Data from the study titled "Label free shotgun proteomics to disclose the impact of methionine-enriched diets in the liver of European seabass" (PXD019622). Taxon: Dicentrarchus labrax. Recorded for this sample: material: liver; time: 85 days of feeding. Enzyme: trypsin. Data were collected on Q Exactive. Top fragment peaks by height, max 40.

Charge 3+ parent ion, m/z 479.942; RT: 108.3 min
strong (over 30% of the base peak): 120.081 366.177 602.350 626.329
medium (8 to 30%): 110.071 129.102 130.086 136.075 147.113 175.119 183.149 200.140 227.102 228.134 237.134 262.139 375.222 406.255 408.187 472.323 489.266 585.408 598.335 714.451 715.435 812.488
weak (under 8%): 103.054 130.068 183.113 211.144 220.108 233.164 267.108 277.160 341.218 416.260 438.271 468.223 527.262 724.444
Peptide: VHELFPLLNIDK
ID confidence: 0.99
Modified residues: none
Elemental formula: C68H108N16O18
Theoretical neutral mass: 1436.8028 Da
Matched intensity: 79%
Bond coverage: 9 of 11
Protein match: Dimethylglycine dehydrogenase, mitochondrial (dmgdh, A0A8C4DC00)
Species: Dicentrarchus labrax
Fragment assignments:
ion	m/z
imm(F)	120.081
b5	626.329
b3	366.177
y5	602.350
y2	262.139
b2	237.134
internal LN	228.134
imm(H)	110.071
y4	489.266
y1-H2O	129.102
y6	715.435
y1	147.113
y1-NH3	130.086
y3	375.222
internal PL-CO	183.149
a5	598.335
internal LN-CO	200.140
y7	812.488
internal PL	211.144
internal PLLN	438.271
internal LLN	341.218
internal HELF	527.262
internal HE	267.108